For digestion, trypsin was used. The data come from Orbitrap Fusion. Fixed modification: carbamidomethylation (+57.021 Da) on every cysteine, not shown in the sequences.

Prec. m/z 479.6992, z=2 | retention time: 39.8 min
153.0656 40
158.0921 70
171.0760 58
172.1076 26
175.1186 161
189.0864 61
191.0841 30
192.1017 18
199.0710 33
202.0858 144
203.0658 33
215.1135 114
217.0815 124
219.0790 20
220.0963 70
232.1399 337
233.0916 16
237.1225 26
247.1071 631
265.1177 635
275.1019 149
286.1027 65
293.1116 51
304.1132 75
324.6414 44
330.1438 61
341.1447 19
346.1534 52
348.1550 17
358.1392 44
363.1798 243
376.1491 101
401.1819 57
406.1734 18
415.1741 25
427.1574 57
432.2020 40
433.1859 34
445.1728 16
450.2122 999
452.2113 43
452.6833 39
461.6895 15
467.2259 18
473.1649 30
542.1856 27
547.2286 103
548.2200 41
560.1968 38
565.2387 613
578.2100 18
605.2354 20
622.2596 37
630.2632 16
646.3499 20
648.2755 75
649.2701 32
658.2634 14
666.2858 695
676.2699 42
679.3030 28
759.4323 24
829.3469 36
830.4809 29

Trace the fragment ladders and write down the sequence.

Precursor m/z = 479.6992, charge = 2+, neutral mass = 957.384 Da.

The y ladder begins at 19.018 (water plus a proton) and is read from the C-terminus:
y1 175.1186: +156.1008 = R
y2 232.1399: +57.0213 = G
y3 363.1798: +131.0399 = M
y4 450.2122: +87.0324 = S
y5 565.2387: +115.0265 = D
y6 666.2858: +101.0471 = T
y7 829.3469: +163.0611 = Y
Mass difference, last y ion to MH+: 129.04 = E

For the matched peptide, EYTDSMGR, the calculated mass is 957.386 Da.

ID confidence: 0.99
Interpreted peaks: 175.1186 = y_1+; 232.1399 = y_2+; 363.1798 = y_3+; 450.2122 = y_4+; 565.2387 = y_5+; 666.2858 = y_6+; 829.3469 = y_7+; 415.1741 = y_7++; 293.1116 = b_2+; 158.0921 = y_1-NH3+; 215.1135 = y_2-NH3+; 346.1534 = y_3-NH3+; 432.2020 = y_4-H2O+; 433.1859 = y_4-NH3+; 547.2286 = y_5-H2O+; 648.2755 = y_6-H2O+; 324.6414 = y_6-H2O++; 406.1734 = y_7-H2O++; 275.1019 = b_2-H2O+; 376.1491 = b_3-H2O+; 578.2100 = b_5-H2O+; 265.1177 = a_2+; 189.0864 = int. TD-CO; 191.0841 = int. SM-CO; 199.0710 = int. TD-H2O; 203.0658 = int. DS; 217.0815 = int. TD; 219.0790 = int. SM; 286.1027 = int. TDS-H2O; 304.1132 = int. TDS